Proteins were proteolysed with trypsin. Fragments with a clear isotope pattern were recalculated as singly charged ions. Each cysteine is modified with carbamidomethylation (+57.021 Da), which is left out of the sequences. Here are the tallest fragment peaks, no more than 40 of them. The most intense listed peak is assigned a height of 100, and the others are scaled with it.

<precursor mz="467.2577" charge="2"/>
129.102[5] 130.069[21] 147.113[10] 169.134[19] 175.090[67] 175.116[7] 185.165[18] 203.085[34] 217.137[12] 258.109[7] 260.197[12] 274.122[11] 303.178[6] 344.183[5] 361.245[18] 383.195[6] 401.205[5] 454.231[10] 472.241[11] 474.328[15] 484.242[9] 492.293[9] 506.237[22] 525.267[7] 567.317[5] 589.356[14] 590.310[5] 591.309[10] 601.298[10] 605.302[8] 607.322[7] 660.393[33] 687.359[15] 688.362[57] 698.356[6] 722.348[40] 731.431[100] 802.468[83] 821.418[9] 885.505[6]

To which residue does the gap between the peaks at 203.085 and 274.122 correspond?
The peaks are 71.037 apart, matching alanine (A) with residue mass 71.037.

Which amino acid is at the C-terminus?
Lysine, i.e. K.

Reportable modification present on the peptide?
None.

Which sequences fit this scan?
MAAADLTLK (prob. 0.99)

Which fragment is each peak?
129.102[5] [y1-H2O] 130.069[21] [unknown] 147.113[10] [y1] 169.134[19] [unknown] 175.090[67] [a2] 175.116[7] [unknown] 185.165[18] [unknown] 203.085[34] [b2] 217.137[12] [unknown] 258.109[7] [internal AAD] 260.197[12] [y2] 274.122[11] [b3] 303.178[6] [unknown] 344.183[5] [unknown] 361.245[18] [y3] 383.195[6] [unknown] 401.205[5] [internal ADLT] 454.231[10] [unknown] 472.241[11] [unknown] 474.328[15] [y4] 484.242[9] [unknown] 492.293[9] [unknown] 506.237[22] [unknown] 525.267[7] [unknown] 567.317[5] [unknown] 589.356[14] [y5] 590.310[5] [unknown] 591.309[10] [unknown] 601.298[10] [unknown] 605.302[8] [unknown] 607.322[7] [unknown] 660.393[33] [y6] 687.359[15] [unknown] 688.362[57] [unknown] 698.356[6] [unknown] 722.348[40] [unknown] 731.431[100] [y7] 802.468[83] [y8] 821.418[9] [unknown] 885.505[6] [unknown]

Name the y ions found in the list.
y1, y2, y3, y4, y5, y6, y7 and y8.